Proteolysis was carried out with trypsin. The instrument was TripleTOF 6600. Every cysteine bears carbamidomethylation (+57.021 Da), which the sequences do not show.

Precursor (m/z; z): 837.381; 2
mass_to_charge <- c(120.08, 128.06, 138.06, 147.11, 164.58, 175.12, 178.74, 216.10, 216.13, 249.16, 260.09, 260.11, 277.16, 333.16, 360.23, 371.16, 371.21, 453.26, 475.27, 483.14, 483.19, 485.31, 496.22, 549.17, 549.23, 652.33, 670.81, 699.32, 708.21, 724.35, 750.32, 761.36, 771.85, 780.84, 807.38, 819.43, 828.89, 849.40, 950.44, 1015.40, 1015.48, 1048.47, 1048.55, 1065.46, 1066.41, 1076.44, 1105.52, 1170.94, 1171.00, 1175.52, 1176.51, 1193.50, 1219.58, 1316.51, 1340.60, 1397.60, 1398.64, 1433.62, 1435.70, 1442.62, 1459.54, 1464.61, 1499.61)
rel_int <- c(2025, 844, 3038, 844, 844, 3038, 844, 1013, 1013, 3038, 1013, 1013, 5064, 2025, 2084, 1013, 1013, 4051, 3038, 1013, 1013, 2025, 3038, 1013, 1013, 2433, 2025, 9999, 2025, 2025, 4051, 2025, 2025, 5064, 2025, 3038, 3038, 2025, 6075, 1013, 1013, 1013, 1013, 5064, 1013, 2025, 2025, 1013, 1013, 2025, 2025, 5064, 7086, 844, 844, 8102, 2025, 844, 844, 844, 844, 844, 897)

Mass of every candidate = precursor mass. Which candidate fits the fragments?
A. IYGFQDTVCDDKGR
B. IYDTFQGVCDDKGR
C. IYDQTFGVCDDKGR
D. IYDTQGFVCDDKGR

Answer A: IYGFQDTVCDDKGR. Matched fragment ions of the b and y series: 14 for A, 9 for B, 9 for C and 9 for D.

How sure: 0.99
Peak annotations: 120.08 -> imm. F; 249.16 -> a2; 277.16 -> b2; 360.23 -> y3; 475.27 -> y4; 670.81 -> y11^2+; 699.32 -> y12^2+; 750.32 -> y6; 771.85 -> y13-18^2+; 780.84 -> y13^2+; 807.38 -> b7-18; 849.40 -> y7; 950.44 -> y8; 1065.46 -> y9; 1175.52 -> y10-18; 1176.51 -> y10-17; 1193.50 -> y10; 1340.60 -> y11; 1397.60 -> y12; 1442.62 -> b12